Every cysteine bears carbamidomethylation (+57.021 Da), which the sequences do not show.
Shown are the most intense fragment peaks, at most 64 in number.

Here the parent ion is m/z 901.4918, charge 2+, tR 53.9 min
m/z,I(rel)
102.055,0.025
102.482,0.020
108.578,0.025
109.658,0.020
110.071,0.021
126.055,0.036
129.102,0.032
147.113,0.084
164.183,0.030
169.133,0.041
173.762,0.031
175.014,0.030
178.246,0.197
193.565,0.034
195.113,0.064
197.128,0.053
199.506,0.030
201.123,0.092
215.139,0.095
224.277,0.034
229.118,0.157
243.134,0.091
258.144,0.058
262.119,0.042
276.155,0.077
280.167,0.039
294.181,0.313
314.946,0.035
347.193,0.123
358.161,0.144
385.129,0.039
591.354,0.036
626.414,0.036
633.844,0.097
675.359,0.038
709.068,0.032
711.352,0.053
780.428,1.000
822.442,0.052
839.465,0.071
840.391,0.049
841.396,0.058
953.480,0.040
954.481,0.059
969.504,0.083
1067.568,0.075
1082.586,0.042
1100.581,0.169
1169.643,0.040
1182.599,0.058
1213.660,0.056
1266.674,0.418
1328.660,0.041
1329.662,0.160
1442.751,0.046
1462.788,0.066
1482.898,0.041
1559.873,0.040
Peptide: IEPPVPSLFTFNIAEK (confidence 0.99)
PTMs: none; Precursor error: +1.6 ppm; Share of listed intensity explained: 59%; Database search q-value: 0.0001; Order not fixed by the main ion series: I1-E2, P4-V5, P6-S7, T10-I13
Interpreted peaks: imm E = 102.055 | y1-H2O+ = 129.102 | y1+ = 147.113 | PV-CO internal = 169.133 | PP internal = 195.113 | PV internal = 197.128 | SL internal = 201.123 | a2+ = 215.139 | b2+ = 243.134 | y2-H2O+ = 258.144 | FN internal = 262.119 | y2+ = 276.155 | PPV internal = 294.181 | y3+ = 347.193 | PPVPSL internal = 591.354 | y11++ = 633.844 | y14++ = 780.428 | y7+ = 822.442 | y8+ = 969.504 | y9+ = 1082.586 | y11+ = 1266.674 | y13+ = 1462.788

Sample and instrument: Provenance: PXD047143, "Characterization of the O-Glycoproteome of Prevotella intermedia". Species sampled: Prevotella intermedia ATCC 25611 = DSM 20706. Experimental condition: strain: ATCC 25611. Peptides were generated by digestion with trypsin. MS used: Orbitrap Fusion Lumos.